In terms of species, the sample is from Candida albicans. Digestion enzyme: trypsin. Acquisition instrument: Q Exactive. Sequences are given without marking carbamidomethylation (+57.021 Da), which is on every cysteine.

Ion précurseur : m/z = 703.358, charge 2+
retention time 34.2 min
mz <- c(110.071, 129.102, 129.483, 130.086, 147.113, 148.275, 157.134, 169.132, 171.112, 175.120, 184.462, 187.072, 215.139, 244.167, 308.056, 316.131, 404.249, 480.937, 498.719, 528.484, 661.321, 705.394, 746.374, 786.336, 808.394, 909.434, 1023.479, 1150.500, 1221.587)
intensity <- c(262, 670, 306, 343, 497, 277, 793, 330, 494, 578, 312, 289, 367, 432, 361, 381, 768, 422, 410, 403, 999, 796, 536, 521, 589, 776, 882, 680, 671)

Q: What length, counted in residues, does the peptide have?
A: Residue count: 13.

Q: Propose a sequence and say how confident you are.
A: ALPTNTFTGQEAR
ID confidence: 0.99

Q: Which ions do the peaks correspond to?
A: a2+ (157.13), y1+ (175.12), y6+ (661.32), y7+ (808.39), y8+ (909.43), y9+ (1023.48), y11+ (1221.59)

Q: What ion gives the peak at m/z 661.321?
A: The ion y6+ accounts for m/z 661.321: the last 6 residues (TGQEAR), charge 1+.